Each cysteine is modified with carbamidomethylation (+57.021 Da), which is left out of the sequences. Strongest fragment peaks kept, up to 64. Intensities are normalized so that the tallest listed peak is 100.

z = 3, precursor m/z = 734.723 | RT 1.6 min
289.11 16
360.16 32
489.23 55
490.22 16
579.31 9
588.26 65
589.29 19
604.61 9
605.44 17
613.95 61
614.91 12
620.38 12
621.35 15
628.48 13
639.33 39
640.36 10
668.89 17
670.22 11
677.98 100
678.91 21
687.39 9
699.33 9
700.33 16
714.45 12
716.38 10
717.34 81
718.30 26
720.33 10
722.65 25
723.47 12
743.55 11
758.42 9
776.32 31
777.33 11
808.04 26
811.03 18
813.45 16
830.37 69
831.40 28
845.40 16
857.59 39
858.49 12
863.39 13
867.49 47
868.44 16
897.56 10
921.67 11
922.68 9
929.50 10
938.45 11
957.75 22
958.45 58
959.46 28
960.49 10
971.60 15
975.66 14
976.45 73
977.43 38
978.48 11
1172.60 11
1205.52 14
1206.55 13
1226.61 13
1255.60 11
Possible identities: unassigned

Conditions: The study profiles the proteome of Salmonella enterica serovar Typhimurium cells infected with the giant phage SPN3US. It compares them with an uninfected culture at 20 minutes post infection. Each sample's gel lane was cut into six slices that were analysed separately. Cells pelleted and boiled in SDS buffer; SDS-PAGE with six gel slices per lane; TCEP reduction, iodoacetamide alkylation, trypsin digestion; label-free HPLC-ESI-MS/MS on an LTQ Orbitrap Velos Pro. Protease used: trypsin. Acquisition instrument: LTQ Orbitrap Velos. MS2 resolution: low (0.5 m/z tolerance).